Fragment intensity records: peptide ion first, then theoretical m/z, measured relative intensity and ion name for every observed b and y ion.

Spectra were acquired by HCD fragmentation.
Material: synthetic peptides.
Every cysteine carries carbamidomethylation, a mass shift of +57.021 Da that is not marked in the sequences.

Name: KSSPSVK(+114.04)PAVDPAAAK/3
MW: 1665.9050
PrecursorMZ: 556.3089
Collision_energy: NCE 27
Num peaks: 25
147.113 2 y1
216.134 2 b2
218.150 2 y2
303.166 5 b3
400.219 1 b4
414.732 25 b7++
420.235 43 y9++
457.277 27 y5
463.259 3 b8++
487.251 4 b5
498.777 8 b9++
541.304 17 y10++
548.311 6 b10++
572.304 12 y6
586.320 30 b6
605.825 2 b11++
671.372 15 y7
682.880 5 y13++
725.388 1 b14++
726.396 2 y14++
742.409 9 y8
769.912 2 y15++
828.457 20 b7
839.462 100 y9
1081.600 1 y10

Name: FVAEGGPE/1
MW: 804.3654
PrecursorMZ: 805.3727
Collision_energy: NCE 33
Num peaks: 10
245.113 100 y2
247.144 27 b2
302.135 22 y3
318.181 18 b3
359.156 16 y4
447.224 3 b4
488.199 7 y5
504.245 2 b5
559.236 10 y6
561.267 4 b6

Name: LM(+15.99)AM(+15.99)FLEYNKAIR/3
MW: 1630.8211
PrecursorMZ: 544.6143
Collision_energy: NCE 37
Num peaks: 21
175.119 49 y1
244.171 4 y4++
261.127 30 b2
288.203 16 y2
301.193 8 y5++
332.164 9 b3
359.240 44 y3
382.724 12 y6++
447.246 8 y7++
479.199 7 b4
487.335 34 y4
503.788 12 y8++
577.322 20 y9++
601.378 58 y5
626.268 11 b5
650.840 12 y10++
686.358 5 y11++
764.441 86 y6
893.484 100 y7
1006.568 52 y8
1153.636 59 y9

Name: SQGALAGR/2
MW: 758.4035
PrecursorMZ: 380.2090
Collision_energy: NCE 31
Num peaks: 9
175.119 15 y1
216.098 17 b2
232.140 7 y2
273.119 6 b3
303.178 19 y3
336.693 3 y7++
416.262 23 y4
487.299 10 y5
544.320 100 y6

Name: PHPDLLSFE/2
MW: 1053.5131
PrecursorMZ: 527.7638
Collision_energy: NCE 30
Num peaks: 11
148.060 93 y1
235.119 42 b2
295.129 100 y2
380.703 9 b7++
382.161 21 y3
447.199 8 b4
560.283 35 b5
673.367 69 b6
760.399 97 b7
907.467 24 b8
957.468 6 y8